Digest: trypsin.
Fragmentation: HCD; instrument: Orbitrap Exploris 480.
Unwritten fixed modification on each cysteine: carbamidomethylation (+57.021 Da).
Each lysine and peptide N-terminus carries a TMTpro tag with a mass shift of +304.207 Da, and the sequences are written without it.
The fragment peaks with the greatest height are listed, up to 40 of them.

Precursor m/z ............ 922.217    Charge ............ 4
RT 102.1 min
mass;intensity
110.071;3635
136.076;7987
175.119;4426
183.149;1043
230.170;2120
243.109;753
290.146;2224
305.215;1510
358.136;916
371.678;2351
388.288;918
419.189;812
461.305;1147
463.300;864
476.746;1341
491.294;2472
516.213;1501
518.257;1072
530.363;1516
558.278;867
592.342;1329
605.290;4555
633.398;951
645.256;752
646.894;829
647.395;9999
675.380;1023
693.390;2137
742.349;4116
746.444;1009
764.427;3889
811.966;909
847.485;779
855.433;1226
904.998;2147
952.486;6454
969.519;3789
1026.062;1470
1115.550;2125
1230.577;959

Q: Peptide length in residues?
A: Residues: 26.

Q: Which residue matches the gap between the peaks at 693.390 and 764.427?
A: The residue mass of alanine (A) is 71.037, which matches the gap of 71.037.

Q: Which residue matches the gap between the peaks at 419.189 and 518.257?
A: The two peaks differ by 99.068; this matches valine (V), residue mass 99.068.

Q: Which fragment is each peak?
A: b(6)++ = 647.395; imm. Y = 136.076; y(8)+ = 952.486; y(5)+ = 605.290; y(1)+ = 175.119; y(6)+ = 742.349; b(4)+ = 764.427; b(12)++ = 969.519; imm. H = 110.071; b(1)+ = 491.294; y(6)++ = 371.678; y(2)+ = 290.146; b(11)++ = 904.998; b(3)+ = 693.390; y(9)+ = 1115.550; int(PK) = 530.363; cleaved tag = 305.215; int(PTMAD) = 516.213; b(13)++ = 1026.062; y(8)++ = 476.746; b(2)+ = 592.342; y(7)+ = 855.433; y(4)+ = 518.257; b(3)-H2O+ = 675.380; b(8)++ = 746.444; y(10)+ = 1230.577; int(NQD) = 358.136; b(9)++ = 811.966; y(9)++ = 558.278; a(1)+ = 463.300; y(3)+ = 419.189; b(10)++ = 847.485; int(NQ) = 243.109; int(PTMADE) = 645.256

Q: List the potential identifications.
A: WTTAPKPTMADELYNQDYPIHSVEDR
Est. probability: 99%
Also possible: n/a

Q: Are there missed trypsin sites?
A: There are none.

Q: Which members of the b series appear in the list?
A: b1, b2, b3, b4, b6, b8, b9, b10, b11, b12 and b13.